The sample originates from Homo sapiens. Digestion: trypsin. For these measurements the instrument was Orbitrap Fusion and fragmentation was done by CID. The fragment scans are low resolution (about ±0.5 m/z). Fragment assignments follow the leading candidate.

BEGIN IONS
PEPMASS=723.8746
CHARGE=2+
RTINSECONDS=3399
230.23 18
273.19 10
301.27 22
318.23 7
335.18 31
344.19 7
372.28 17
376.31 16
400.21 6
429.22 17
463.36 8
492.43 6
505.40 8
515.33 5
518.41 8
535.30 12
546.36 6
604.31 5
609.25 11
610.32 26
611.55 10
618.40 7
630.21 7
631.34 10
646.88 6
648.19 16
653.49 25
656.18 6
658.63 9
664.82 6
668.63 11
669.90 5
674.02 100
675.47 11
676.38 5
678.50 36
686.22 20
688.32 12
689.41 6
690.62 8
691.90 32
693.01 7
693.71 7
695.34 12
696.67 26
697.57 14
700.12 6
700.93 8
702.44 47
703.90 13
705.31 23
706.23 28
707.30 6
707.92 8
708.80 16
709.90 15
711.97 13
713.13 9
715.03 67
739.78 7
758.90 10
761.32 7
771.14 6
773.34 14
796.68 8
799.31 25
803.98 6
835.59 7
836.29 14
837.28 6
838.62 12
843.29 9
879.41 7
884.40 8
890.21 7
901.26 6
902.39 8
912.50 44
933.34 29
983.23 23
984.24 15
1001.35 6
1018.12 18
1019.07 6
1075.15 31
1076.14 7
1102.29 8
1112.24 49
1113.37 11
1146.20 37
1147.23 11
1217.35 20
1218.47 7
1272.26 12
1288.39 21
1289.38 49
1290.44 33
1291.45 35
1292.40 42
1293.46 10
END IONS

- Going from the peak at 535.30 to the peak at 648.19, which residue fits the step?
  Taking the difference yields 112.89, in agreement with leucine or isoleucine (L/I), residue mass 113.08.

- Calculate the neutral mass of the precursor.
  The neutral mass is 1445.735 Da, from (m/z − 1.00728) × 2.

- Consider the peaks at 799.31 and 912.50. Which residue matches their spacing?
  A difference of 113.19 is observed; it matches leucine or isoleucine (L/I), residue mass 113.08.

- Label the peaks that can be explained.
  273.19 is a1, 301.27 is b1, 335.18 is y2, 344.19 is a2, 372.28 is b2, 429.22 is b3, 535.30 is y4, 630.21 is y5-H2O, 648.19 is y5, 686.22 is b5, 715.03 is prec-H2O 2+, 761.32 is y6, 799.31 is b6, 884.40 is a7, 912.50 is b7, 1001.35 is y8-NH3, 1018.12 is y8, 1019.07 is y8 M+1, 1075.15 is y9, 1076.14 is y9 M+1, 1112.24 is b9, 1113.37 is b9 M+1, 1146.20 is y10, 1147.23 is y10 M+1

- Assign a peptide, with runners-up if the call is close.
  [TMT6plex]-AAGPC[Carbamidomethyl]LLAEC[Carbamidomethyl]R (near certain)

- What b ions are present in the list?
  b1, b2, b3, b5, b6, b7 and b9.

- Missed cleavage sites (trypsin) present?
  None present.

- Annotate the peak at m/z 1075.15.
  m/z 1075.15 is assigned as y9, that is, the last 9 residues (GPCLLAECR), charge 1+.

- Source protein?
  ADP-ribose glycohydrolase MACROD2 (MACROD2, A1Z1Q3), residues 108 to 118.